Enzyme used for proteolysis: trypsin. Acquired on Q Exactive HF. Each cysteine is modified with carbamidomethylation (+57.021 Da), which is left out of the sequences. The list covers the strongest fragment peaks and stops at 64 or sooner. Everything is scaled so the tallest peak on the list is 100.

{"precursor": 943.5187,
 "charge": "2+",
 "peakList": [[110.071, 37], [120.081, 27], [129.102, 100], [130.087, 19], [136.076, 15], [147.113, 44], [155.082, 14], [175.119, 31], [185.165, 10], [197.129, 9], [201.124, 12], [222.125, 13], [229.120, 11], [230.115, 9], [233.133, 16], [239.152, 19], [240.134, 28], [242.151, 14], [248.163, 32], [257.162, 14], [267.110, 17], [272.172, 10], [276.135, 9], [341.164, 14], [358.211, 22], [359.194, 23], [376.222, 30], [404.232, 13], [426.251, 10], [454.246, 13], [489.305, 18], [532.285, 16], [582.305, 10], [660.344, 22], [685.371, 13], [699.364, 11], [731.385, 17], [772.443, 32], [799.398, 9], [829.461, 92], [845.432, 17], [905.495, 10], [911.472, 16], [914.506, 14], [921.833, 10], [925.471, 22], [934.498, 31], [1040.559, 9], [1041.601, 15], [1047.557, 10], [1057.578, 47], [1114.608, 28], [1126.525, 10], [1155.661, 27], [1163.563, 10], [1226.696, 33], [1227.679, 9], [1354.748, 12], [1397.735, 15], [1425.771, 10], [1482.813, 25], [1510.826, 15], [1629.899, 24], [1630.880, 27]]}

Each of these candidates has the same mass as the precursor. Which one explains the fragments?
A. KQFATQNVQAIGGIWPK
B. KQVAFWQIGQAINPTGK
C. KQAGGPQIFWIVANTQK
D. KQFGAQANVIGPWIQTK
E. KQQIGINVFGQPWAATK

The answer is D. Matched b and y ions: 5 for A, 3 for B, 5 for C, 24 for D and 4 for E.

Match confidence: 0.99
Peak identities:
129.102  y1-H2O
829.461  y7
1057.578  b10
147.113  y1
1226.696  y11
248.163  y2
772.443  y6
934.498  prec-H2O^2+
376.222  y3
240.134  b2-NH3
1114.608  b11
120.081  imm F
1155.661  y10
1482.813  y14
1629.899  y15
359.194  y3-NH3
660.344  b6
358.211  y3-H2O
239.152  b2-H2O
130.087  y1-NH3
489.305  y4
845.432  b8
731.385  b7
532.285  b5
1041.601  y9
1397.735  b13
1510.826  b14
242.151  internal IQ
155.082  internal GP
341.164  internal GPW
257.162  b2
404.232  b3
454.246  internal IGPW
1354.748  y12
699.364  b13^2+
1425.771  y13
230.115  internal QT
1040.559  b10-NH3
276.135  internal QF